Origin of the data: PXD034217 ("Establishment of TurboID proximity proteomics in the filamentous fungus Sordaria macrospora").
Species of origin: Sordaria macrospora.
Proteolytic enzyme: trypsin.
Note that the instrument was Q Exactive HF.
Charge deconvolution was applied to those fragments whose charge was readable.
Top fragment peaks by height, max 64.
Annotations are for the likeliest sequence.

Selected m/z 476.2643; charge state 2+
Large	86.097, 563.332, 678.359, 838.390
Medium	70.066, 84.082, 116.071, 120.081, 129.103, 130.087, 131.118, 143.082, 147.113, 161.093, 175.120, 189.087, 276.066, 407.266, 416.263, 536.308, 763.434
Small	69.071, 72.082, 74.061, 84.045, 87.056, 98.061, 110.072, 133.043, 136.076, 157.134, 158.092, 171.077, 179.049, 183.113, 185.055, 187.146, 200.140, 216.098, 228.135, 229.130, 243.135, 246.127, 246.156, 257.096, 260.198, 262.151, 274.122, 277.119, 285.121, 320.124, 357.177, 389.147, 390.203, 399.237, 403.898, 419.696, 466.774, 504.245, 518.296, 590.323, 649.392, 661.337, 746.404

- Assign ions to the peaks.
  74.061 immonium T, 84.045 immonium E-H2O, 84.082 immonium K-NH3, 86.097 immonium L/I, 87.056 immonium N, 120.081 immonium F, 129.103 y1-H2O, 130.087 y1-NH3, 147.113 y1, 161.093 a2, 171.077 b2-H2O, 189.087 b2, 260.198 y2, 285.121 b3-H2O, 357.177 internal NIE, 390.203 internal IEF, 407.266 y3, 504.245 internal NIEF, 518.296 y4-H2O, 536.308 y4, 649.392 y5, 746.404 y6-NH3, 763.434 y6

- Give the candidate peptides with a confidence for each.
  1) STNIEFLK	90%

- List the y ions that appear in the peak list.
  y1, y2, y3, y4, y5 and y6.